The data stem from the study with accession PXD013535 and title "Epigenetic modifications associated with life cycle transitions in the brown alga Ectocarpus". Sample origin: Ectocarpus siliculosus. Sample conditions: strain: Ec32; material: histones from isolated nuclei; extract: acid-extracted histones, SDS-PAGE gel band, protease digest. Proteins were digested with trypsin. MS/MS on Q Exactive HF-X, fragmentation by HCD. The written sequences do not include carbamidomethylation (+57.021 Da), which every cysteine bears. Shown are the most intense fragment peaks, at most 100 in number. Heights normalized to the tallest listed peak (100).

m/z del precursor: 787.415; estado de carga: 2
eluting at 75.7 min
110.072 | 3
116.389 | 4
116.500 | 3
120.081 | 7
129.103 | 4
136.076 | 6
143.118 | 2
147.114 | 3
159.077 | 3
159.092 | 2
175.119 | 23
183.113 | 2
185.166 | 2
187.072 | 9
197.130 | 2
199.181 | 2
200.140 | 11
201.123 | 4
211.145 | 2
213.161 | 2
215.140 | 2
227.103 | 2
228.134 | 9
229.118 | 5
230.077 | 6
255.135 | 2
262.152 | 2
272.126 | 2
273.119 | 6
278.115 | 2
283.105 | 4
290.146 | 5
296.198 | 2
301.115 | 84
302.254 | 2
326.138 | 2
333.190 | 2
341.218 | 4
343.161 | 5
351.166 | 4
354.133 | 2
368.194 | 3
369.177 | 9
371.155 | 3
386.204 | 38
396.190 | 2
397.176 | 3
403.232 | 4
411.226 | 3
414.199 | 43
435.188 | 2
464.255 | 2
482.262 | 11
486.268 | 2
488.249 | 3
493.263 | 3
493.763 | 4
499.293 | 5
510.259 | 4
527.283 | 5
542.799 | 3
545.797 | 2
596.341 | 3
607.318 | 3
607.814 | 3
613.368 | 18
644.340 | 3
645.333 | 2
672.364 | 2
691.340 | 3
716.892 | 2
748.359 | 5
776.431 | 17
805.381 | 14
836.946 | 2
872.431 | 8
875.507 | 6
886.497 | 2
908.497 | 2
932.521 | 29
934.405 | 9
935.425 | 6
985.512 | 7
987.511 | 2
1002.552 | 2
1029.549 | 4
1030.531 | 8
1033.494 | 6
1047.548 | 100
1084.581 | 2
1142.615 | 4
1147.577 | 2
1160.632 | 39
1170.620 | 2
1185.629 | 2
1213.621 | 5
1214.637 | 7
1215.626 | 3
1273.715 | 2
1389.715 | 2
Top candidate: ADNLIN(deam)GVYPIIDR 99%
Bonds covered: 11 of 13
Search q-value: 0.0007
Taxon: Ectocarpus siliculosus
Neutral mass: 1572.815 Da
Peaks accounted for: 136.076 [immonium Y], 159.077 [a2], 175.119 [y1], 187.072 [b2], 200.140 [internal NL-CO], 201.123 [internal IN(deam)-CO], 211.145 [internal PI], 228.134 [internal NL], 229.118 [internal IN(deam)], 230.077 [internal DN], 272.126 [internal N(deam)GV], 273.119 [a3], 283.105 [b3-H2O], 290.146 [y2], 301.115 [b3], 341.218 [internal NLI], 343.161 [internal DNL], 386.204 [y3-NH3], 396.190 [b4-H2O], 397.176 [b4-NH3], 403.232 [y3], 414.199 [b4], 435.188 [internal N(deam)GVY], 499.293 [y4-NH3], 510.259 [b5-NH3], 527.283 [b5], 596.341 [y5-NH3], 613.368 [y5], 776.431 [y6], 875.507 [y7], 932.521 [y8], 1030.531 [y9-NH3], 1047.548 [y9], 1142.615 [y10-H2O], 1160.632 [y10], 1273.715 [y11]